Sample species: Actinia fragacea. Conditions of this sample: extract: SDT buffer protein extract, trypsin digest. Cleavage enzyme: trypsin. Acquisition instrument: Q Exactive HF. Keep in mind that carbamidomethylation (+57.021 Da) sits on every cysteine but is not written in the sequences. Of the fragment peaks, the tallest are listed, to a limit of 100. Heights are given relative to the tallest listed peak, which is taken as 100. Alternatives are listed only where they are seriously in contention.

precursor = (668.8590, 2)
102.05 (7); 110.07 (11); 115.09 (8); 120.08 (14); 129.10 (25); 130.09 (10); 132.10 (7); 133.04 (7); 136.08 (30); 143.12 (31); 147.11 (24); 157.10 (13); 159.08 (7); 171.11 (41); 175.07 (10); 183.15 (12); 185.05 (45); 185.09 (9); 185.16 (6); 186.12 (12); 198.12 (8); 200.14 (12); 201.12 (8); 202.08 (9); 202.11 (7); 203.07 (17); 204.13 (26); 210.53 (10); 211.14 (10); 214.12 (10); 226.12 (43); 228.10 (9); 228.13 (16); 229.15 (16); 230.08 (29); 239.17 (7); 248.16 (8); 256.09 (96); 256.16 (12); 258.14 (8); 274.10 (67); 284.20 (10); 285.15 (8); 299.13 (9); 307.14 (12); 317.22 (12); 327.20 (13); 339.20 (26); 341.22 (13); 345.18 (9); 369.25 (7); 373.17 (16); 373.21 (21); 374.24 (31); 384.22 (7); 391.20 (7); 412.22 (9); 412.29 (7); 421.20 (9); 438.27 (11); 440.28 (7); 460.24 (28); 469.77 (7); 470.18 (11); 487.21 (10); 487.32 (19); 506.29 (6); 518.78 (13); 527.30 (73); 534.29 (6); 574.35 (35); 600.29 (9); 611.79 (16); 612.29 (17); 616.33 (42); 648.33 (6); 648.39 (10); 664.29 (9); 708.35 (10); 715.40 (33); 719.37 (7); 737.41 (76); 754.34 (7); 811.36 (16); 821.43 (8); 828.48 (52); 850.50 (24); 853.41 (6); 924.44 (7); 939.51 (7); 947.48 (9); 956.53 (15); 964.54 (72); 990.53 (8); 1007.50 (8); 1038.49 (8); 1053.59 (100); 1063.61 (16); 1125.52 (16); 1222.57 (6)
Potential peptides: no peptide assigned